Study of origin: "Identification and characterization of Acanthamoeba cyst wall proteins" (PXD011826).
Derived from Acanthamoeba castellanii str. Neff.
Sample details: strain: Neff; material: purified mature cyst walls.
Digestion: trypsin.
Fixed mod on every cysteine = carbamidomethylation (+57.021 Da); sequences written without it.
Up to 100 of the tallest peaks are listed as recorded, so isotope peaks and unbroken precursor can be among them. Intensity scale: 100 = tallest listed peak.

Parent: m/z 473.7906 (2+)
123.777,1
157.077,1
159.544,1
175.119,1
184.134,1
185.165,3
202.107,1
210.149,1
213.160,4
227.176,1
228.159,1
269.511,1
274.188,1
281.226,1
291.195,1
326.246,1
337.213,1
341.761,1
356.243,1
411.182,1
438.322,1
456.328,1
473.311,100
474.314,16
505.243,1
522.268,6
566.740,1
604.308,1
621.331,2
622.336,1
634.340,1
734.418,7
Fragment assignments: 175.119 -> y1; 185.165 -> a2; 213.160 -> b2; 227.176 -> int(LL); 326.246 -> b3; 505.243 -> y4-17; 522.268 -> y4; 604.308 -> y5-17; 621.331 -> y5; 622.336 -> y5 M+1; 734.418 -> y6
Proposed peptide: VLLVPSYR, probability 0.95
Mods: none; Explained intensity: 17%; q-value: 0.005; Protein match: Nuclease domain containing protein (ACA1_023820, L8GSF0); Residues: 310-317; Measured neutral mass: 945.567 Da